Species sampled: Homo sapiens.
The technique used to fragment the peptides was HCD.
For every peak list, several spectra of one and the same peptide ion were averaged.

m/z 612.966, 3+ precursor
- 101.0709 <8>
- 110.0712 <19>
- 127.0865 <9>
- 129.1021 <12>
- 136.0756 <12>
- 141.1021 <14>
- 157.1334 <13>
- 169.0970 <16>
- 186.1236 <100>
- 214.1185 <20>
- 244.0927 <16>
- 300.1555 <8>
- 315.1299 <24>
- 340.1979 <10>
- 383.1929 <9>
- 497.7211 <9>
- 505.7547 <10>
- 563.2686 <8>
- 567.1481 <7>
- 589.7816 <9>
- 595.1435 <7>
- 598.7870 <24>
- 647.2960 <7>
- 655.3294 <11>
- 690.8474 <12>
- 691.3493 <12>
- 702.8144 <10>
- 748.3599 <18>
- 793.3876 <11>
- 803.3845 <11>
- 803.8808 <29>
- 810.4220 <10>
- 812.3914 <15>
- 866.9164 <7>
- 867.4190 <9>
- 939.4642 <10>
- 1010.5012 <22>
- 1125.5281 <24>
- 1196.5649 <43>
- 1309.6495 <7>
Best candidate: NVQDAIADAEQRGEHAL
Estimated confidence: firm
Mods: none
Calculated monoisotopic mass: 1835.8762 Da
Matched intensity: 78%
Fragment assignments: Q immonium 101.07 | H immonium 110.07 | a2 186.12 | b2 214.12 | QD internal 244.09 | DAI internal 300.16 | QDA internal 315.13 | y3 340.20 | y9^2 505.75 | y10^2 563.27 | y11-18^2 589.78 | y11^2 598.79 | y12^2 655.33 | y13^2 690.85 | y13^2 M+1 691.35 | y14^2 748.36 | y7-17 793.39 | y15-18^2 803.38 | y15-17^2 803.88 | y7 810.42 | y15^2 812.39 | y8 939.46 | y9 1010.50 | y10 1125.53 | y11 1196.56 | y12 1309.65